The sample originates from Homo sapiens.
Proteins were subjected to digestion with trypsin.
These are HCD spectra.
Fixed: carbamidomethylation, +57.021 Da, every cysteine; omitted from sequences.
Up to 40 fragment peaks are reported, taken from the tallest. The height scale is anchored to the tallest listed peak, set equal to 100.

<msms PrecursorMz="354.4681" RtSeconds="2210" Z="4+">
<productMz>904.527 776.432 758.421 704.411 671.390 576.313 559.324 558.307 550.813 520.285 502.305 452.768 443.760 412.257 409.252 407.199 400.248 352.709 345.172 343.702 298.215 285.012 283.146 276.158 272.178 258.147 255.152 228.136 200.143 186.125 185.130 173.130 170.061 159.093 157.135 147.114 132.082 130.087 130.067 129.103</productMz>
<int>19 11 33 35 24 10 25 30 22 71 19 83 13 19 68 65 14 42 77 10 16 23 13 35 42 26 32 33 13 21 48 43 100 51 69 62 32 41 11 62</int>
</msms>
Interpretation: ALLNVSISREGKK
Confidence: 0.99
Elemental formula: C61H111N19O19
Theoretical neutral mass: 1413.8304 Da
Intensity explained: 50%
Bonds covered: 7 of 12
Protein's organism: Homo sapiens
Annotation:
m/z 452.768: y8++
m/z 157.135: a2+
m/z 409.252: y7++
m/z 147.114: y1+
m/z 129.103: y1-H2O+
m/z 185.130: b2+
m/z 352.709: y6++
m/z 130.087: y1-NH3+
m/z 704.411: y6+
m/z 228.136: int LN
m/z 559.324: y10++
m/z 550.813: y10-NH3++
m/z 186.125: int GK
m/z 904.527: y8+
m/z 412.257: b4+
m/z 502.305: y9++
m/z 298.215: b3+
m/z 400.248: y7-H2O++
m/z 443.760: y8-H2O++
m/z 200.143: int LN-CO
m/z 343.702: y6-H2O++